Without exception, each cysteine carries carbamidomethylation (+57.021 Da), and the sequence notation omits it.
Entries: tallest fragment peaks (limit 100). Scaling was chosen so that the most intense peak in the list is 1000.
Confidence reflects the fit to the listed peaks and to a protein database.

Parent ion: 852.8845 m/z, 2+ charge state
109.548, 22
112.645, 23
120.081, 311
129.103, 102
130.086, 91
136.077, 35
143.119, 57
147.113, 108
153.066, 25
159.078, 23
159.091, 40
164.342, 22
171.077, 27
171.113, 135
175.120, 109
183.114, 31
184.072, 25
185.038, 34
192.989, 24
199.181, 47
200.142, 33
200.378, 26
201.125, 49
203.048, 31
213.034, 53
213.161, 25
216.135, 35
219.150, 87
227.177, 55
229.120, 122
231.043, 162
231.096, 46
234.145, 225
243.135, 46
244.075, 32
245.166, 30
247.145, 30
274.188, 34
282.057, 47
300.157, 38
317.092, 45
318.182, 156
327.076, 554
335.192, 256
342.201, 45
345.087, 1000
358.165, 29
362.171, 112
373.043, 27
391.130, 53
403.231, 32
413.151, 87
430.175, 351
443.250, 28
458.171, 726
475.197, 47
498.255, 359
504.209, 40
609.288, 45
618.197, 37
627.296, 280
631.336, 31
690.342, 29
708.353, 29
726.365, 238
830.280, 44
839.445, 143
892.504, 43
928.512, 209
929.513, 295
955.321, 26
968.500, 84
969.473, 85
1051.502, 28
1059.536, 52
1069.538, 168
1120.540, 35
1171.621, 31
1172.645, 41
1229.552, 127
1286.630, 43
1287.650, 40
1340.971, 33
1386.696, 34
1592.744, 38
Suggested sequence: CSNLCTEIVEYTSK picked at isotope +1
Est. probability: 90%
Modifications: only the fixed ones
Chemical formula: C70H114N18O27S2
Calculated monoisotopic mass: 1702.7542 Da
Source protein: Ribonucleoside-diphosphate reductase large subunit (RRM1, P23921)
Order taken from the database: C1-L4
Fragment assignments:
mz,ion
129.103,y1-H2O
130.086,y1-NH3
136.077,imm Y
147.113,y1
201.125,int(VE-CO)
213.161,int(IV)
216.135,y2-H2O
229.120,int(VE)
231.096,int(TE)
234.145,y2
243.135,int(EI)
335.192,y3
342.201,int(EIV)
345.087,b3-NH3
391.130,int(CTE)
443.250,int(TEIV)
458.171,b4-NH3
475.197,b4
498.255,y4
504.209,int(LCTE)
609.288,y5-H2O
618.197,b5-NH3
627.296,y5
708.353,y6-H2O
726.365,y6
839.445,y7
968.500,y8
1069.538,y9

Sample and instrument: Sampled organism(s): Homo sapiens. Sample conditions: strain: HUVEC (primary human umbilical vein endothelial cells); material: endothelial cells; extract: cytoplasmic protein fraction; treatment: untreated control; method: Q Exactive, data-dependent acquisition, label-free. The digestion used trypsin. Method used for fragmentation: HCD.